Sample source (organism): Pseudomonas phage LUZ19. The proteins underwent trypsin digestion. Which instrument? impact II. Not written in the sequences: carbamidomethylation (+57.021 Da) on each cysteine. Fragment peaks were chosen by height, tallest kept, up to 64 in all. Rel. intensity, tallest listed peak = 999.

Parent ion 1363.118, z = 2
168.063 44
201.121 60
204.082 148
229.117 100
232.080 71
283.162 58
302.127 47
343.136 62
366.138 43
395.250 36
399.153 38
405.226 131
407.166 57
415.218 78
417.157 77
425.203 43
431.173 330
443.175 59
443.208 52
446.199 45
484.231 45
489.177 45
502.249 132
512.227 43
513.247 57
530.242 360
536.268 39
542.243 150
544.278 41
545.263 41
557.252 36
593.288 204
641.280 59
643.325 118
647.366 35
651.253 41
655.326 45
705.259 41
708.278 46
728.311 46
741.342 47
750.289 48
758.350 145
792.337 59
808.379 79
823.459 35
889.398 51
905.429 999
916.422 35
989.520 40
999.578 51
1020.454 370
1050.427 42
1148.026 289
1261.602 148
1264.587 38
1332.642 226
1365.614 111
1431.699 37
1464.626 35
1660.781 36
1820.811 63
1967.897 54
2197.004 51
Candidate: DISDVLDFCDGGVAIQDPSQGMMVR
Est. probability: 0.99
Mods: only the fixed ones; Elemental formula: C113H181N31O41S3; Theoretical neutral mass: 2724.2193 Da; Share of listed intensity explained: 65%; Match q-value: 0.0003; From protein: Tail fibre protein (gp41, A9J7D2); Observed mass: 2724.221 Da; Stretches of unproven order: D1-I2, S3-D4, D10-G12, I15-Q16, S19-Q20, M23-R25
Identified fragments:
ion	m/z
y3	405.226
y4	536.268
y5	593.288
y7	808.379
y9	1020.454
y11	1261.602
y12	1332.642
y13	1431.699
y16	1660.781
y18	1967.897
y21++	1148.026
b2	229.117
b4	431.173
b5	530.242
b6	643.325
b7	758.350
b8	905.429
b14	1464.626
b17	1820.811
b5-H2O	512.227
a2	201.121
a5	502.249
ISDV internal	415.218